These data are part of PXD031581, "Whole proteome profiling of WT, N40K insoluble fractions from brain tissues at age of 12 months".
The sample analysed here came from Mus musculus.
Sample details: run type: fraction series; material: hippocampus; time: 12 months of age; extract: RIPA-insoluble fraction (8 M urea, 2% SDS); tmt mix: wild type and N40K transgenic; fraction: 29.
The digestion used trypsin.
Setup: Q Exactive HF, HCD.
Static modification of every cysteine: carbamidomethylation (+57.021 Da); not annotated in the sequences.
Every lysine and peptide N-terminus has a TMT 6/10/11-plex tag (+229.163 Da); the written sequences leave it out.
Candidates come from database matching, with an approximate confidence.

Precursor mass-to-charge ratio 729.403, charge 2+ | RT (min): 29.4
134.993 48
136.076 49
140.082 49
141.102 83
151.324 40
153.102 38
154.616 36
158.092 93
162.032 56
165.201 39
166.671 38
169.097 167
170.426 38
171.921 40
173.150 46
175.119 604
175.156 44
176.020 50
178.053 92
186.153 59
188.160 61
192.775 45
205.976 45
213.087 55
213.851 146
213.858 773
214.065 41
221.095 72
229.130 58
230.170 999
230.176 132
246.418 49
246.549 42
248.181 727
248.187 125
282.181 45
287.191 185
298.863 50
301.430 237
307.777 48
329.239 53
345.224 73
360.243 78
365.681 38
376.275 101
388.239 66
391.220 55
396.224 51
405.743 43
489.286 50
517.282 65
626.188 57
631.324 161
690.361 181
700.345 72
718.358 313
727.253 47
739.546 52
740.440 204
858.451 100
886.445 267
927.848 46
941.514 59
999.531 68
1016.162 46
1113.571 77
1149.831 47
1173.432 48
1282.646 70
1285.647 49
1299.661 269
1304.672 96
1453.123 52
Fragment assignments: [(175.119, "y1 +R"), (345.224, "y3 +VA"), (740.440, "y7"), (941.514, "y9 +NS"), (287.191, "b1 +G"), (388.239, "b2 +T"), (517.282, "b3 +E"), (631.324, "b4 +N"), (718.358, "b5 +S"), (886.445, "b7 +PA"), (999.531, "b8 +L"), (1113.571, "b9 +N"), (158.092, "y1-17"), (229.130, "y2-17"), (700.345, "b5-18"), (360.243, "a2"), (489.286, "a3"), (690.361, "a5"), (858.451, "a7"), (282.181, "internal PAL"), (396.224, "internal PALN"), (230.170, "tag ion")]
Leading candidate: GTENSPALNVAR, almost certain
Theoretical neutral mass: 1456.7837 Da
Share of listed intensity explained: 44%
Bonds covered: 9 of 11
From protein: Inhibitor of Bruton tyrosine kinase (Ibtk, Q6ZPR6)
Position in protein: 1230-1241
Organism: Mus musculus